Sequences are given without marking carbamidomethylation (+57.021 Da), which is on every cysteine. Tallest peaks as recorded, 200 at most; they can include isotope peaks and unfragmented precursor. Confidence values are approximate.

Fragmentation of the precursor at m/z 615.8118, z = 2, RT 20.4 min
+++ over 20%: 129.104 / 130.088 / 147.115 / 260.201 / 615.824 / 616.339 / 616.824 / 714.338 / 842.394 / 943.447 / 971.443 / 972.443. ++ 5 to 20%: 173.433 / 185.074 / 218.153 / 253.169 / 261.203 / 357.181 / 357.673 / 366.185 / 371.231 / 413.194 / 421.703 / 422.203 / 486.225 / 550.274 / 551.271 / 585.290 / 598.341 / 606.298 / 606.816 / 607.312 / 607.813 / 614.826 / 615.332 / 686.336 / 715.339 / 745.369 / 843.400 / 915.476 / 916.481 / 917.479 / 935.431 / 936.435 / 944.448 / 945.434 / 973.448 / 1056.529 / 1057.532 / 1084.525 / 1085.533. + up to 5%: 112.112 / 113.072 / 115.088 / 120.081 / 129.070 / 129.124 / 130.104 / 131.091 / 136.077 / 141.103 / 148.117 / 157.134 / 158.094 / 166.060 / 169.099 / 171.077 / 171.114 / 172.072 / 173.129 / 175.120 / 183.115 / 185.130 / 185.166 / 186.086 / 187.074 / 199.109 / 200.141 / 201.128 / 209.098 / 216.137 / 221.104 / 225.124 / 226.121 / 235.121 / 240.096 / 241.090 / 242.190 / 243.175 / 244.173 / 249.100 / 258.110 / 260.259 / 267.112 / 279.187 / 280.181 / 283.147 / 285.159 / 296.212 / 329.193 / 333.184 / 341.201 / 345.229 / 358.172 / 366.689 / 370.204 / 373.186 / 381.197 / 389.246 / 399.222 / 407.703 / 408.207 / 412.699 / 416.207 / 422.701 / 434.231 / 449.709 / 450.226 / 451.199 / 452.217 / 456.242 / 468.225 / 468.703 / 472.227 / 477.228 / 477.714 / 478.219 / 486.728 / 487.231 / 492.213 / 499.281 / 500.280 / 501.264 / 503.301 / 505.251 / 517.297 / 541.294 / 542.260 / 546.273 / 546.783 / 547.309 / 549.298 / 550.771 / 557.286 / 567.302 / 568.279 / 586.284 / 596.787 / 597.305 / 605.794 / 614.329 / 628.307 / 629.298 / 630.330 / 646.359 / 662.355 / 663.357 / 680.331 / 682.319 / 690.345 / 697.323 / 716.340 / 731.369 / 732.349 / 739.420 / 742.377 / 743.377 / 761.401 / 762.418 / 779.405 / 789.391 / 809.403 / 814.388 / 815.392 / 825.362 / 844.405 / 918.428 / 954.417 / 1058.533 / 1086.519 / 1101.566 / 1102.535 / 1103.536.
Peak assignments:
147.115,y1+ +K
260.201,y2+ +L
389.246,y3+ +E
646.359,y5+ +EQ
935.431,y7+ +CE
468.225,y7++
546.273,y8++ +R
296.212,b2+ +(+26.02)-LR
456.242,b3+ +C
585.290,b4+ +E
714.338,b5+ +E
357.673,b5++
842.394,b6+ +Q
421.703,b6++
971.443,b7+ +E
486.225,b7++
1084.525,b8+ +L
129.104,y1-H2O+
130.088,y1-NH3+
242.190,y2-H2O+
243.175,y2-NH3+
371.231,y3-H2O+
500.280,y4-NH3+
279.187,b2-NH3+
825.362,b6-NH3+
412.699,b6-H2O++
413.194,b6-NH3++
954.417,b7-NH3+
477.714,b7-NH3++
112.112,a1+
686.336,a5+
943.447,a7+
1056.529,a8+
606.816,parent-H2O++
607.312,parent-NH3++
615.824,parent++
258.110,internal-EQ
131.091,y1-NH3+ M+1
148.117,y1+ M+1
261.203,y2+ M+1
358.172,b5++ M+1
422.203,b6++ M+1
422.701,b6++ M+2
478.219,b7-NH3++ M+1
486.728,b7++ M+1
487.231,b7++ M+2
607.813,parent-NH3++ M+1
715.339,b5+ M+1
716.340,b5+ M+2
843.400,b6+ M+1
844.405,b6+ M+2
936.435,y7+ M+1
944.448,a7+ M+1
972.443,b7+ M+1
973.448,b7+ M+2
1057.532,a8+ M+1
1058.533,a8+ M+2
1085.533,b8+ M+1
Assignment: (+26.02)-LRCEEQELK 0.90
Mods: an acetaldehyde adduct on the N-terminus
Monoisotopic mass: 1229.6074 Da
Explained intensity: 58%
Source protein: Fructose-1,6-bisphosphatase (glpX, D5RCD7)
Neutral mass: 1229.609 Da
Stretches of unproven order: none

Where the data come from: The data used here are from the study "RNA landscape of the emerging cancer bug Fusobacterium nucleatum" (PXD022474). Organism(s): Fusobacterium nucleatum subsp. nucleatum ATCC 23726. The sample: strain: ATCC 23726. Enzyme used for proteolysis: trypsin. MS2 spectra: HCD, acquired on Orbitrap Fusion.